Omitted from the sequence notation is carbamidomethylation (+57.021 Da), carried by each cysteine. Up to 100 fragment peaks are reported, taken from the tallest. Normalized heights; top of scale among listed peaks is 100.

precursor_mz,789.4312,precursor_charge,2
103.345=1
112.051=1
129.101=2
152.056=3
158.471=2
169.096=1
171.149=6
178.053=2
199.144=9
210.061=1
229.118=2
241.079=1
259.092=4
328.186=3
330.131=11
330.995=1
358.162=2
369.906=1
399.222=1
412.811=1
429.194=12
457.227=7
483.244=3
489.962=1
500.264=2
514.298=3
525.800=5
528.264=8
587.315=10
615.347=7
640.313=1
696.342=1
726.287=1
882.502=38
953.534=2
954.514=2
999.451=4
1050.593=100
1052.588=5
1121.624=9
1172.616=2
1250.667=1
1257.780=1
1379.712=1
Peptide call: VVEEAPAPGITPELR (confidence 99%)
Mods: none
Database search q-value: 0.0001
Protein's organism: Escherichia coli
Peak annotations: 514.298 -> y4, 615.347 -> y5 +T, 882.502 -> y8 +PGI, 953.534 -> y9 +A, 1050.593 -> y10 +P, 525.800 -> y10^2+, 1121.624 -> y11 +A, 1250.667 -> y12 +E, 1379.712 -> y13 +E, 199.144 -> b2 +VV, 328.186 -> b3 +E, 457.227 -> b4 +E, 528.264 -> b5 +A, 171.149 -> a2, 169.096 -> internal AP, 229.118 -> internal VE, 241.079 -> internal EE-H2O, 259.092 -> internal EE, 330.131 -> internal EEA, 358.162 -> internal VEE, 429.194 -> internal VEEA

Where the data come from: Organism: Escherichia coli. Experimental condition: strain: chi1488 (minicell-producing); material: minicells (cell poles); extract: anti-GFP pull-down of MS2-GFP-bound RNA, on-bead tryptic digest. The digesting enzyme was trypsin. Spectrometer: Q Exactive Plus. Where isotope peaks gave a fragment's charge, it was converted to its singly charged m/z.